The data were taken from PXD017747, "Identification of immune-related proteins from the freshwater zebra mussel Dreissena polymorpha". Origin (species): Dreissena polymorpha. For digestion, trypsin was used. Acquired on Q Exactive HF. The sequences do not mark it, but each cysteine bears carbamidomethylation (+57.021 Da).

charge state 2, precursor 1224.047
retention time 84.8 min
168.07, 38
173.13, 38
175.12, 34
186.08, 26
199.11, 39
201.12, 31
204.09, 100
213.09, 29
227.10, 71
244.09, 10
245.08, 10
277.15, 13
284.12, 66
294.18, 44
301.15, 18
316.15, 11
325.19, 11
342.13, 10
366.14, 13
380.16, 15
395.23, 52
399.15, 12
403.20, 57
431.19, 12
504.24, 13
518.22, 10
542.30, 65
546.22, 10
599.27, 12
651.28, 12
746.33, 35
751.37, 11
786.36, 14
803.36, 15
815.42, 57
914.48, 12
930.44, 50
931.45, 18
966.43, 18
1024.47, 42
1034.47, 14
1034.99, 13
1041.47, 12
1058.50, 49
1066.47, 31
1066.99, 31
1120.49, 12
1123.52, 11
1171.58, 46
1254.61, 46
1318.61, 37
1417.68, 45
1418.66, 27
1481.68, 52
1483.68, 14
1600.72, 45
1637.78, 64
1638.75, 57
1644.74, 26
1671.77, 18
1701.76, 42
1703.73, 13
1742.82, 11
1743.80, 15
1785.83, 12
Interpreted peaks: {"173.13": "a2", "201.12": "b2", "277.15": "y2-NH3", "284.12": "internal PEG", "294.18": "y2", "316.15": "b3", "342.13": "internal DPE", "395.23": "y3", "431.19": "internal PEGF", "542.30": "y4", "599.27": "b6", "651.28": "internal PEGFGY", "746.33": "b7", "803.36": "b8", "815.42": "y6", "930.44": "y7", "966.43": "b9", "1041.47": "y8-NH3", "1058.50": "y8", "1066.47": "y17++", "1171.58": "y9", "1318.61": "y10", "1417.68": "y11-CH4SO", "1481.68": "y11", "1637.78": "y13-CH4SO", "1644.74": "y12", "1701.76": "y13"}
Proposed peptide: SLDPEGFGYYM(ox)IQDCIFTFK (prob. 99%)
PTMs: oxidation on M11
Formula: C113H159N23O34S2
Backbone bonds with an ion: 14 of 19
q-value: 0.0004
Species: Dreissena polymorpha
Residues whose order the peaks leave open: S1-L2, P4-G6, C15-I16, F19-K20